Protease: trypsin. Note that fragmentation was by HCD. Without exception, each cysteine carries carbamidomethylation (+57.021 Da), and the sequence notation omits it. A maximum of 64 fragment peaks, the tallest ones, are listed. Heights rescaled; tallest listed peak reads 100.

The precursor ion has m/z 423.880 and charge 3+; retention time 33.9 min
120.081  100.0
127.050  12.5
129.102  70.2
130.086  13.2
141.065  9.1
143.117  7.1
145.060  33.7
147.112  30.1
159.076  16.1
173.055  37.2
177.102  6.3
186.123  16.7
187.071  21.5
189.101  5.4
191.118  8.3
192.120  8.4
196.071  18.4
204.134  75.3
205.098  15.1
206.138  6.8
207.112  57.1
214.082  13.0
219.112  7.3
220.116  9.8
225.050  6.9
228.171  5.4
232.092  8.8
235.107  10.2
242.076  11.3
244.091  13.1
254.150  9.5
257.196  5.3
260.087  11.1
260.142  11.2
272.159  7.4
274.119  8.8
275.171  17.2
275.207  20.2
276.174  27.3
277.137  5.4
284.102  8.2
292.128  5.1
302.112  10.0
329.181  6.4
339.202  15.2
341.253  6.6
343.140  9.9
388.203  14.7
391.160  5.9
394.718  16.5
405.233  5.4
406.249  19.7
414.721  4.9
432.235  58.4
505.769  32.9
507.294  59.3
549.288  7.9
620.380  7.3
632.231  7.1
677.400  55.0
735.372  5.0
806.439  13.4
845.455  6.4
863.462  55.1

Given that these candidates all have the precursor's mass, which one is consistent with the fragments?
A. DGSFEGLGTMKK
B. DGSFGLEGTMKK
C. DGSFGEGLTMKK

Answer: C (DGSFGEGLTMKK). The b and y ion matches total 13 for A, 12 for B and 15 for C.

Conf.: 90%
What each peak is:
147.11,y1
275.21,y2
406.25,y3
507.29,y4
254.15,y4^2+
620.38,y5
677.40,y6
339.20,y6^2+
806.44,y7
863.46,y8
432.24,y8^2+
505.77,y9^2+
549.29,y10^2+
173.06,b2
260.09,b3
129.10,y1-H2O
130.09,y1-NH3
257.20,y2-H2O
394.72,y7-H2O^2+
845.46,y8-H2O
242.08,b3-H2O
632.23,b7-H2O
145.06,a2
232.09,a3
159.08,GE-CO internal
177.10,FG-CO internal
187.07,GE internal
205.10,FG internal
207.11,SF-CO internal
235.11,SF internal
244.09,GEG internal
260.14,MK internal
272.16,GLT internal
274.12,GSF-H2O internal
292.13,GSF internal
391.16,FGEG internal
120.08,imm(F)